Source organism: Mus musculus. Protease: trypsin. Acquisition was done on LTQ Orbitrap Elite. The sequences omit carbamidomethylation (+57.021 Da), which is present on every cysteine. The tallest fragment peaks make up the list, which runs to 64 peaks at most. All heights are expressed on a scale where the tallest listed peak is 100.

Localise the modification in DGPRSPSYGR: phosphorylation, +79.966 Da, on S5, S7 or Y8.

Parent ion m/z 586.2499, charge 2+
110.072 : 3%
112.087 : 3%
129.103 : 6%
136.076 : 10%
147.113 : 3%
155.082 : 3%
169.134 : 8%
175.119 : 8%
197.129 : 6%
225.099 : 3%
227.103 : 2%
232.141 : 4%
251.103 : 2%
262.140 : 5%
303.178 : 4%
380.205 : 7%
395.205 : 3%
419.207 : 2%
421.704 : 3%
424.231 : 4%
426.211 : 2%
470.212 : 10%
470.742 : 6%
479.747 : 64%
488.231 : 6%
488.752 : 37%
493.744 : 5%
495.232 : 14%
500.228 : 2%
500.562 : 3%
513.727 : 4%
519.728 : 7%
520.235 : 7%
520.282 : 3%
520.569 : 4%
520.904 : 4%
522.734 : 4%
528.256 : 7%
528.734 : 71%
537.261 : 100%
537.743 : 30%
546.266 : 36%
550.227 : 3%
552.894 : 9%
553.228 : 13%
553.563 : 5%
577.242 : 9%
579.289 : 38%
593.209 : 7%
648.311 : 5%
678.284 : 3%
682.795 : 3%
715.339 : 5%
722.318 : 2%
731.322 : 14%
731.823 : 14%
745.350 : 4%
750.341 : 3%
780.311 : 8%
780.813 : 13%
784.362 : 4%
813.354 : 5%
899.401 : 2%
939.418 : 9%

Site assignment: S5 (DGPRS[Phospho]PSYGR). Putting the modification on S5 matches y5 at 579.289 and b5 at 593.209; putting it on S7 does not. Evidence: y3 at 395.205, y5 at 579.289 and b5 at 593.209. Fits S5. Does not fit Y8.

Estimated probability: 0.99
Fragment assignments:
112.087  immonium R-17
136.076  immonium Y
155.082  internal-GP
175.119  y1
232.141  y2
251.103  internal-SY
395.205  y3
426.211  b4
479.747  y9-98^2
495.232  b5-98
500.228  y8^2
519.728  y9-18^2
520.235  y9-18^2 isotope
528.734  y9^2
537.261  prec-98^2
577.242  prec-18^2
579.289  y5
593.209  b5
648.311  y6-98
899.401  b9-98